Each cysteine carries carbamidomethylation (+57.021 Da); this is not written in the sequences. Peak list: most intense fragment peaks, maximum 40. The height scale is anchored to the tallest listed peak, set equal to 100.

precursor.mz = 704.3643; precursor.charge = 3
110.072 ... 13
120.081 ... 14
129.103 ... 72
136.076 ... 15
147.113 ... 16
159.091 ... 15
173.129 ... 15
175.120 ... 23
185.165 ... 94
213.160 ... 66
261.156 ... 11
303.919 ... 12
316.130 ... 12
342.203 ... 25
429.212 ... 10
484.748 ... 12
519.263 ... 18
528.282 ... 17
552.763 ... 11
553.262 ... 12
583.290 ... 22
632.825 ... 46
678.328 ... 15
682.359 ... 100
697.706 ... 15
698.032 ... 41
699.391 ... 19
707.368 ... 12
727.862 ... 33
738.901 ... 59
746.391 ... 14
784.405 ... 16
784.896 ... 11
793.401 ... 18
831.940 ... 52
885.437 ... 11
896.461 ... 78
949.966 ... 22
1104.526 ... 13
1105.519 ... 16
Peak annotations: Imm-W at 159.091; y1 at 175.120; a2 at 185.165; b2 at 213.160; b3 at 342.203; y9++ at 484.748; y5-NH3 at 583.290; y12++ at 678.328; y6-NH3 at 682.359; y6 at 699.391; y13++ at 727.862; y14++ at 784.405; y15++ at 885.437; y16++ at 949.966
Candidates:
* LVEW(+15.99)IVVQCGPDVGRPDR, probability 40%

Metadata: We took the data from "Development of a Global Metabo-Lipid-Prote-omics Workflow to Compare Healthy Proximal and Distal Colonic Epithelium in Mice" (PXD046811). The sample under study is from Mus musculus. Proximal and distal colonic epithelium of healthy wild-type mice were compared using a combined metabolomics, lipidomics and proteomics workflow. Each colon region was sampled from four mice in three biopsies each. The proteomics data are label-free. Sample conditions: genotype: wild type; health: healthy. The proteins underwent trypsin digestion. Instrument and fragmentation method: Q Exactive HF-X, HCD.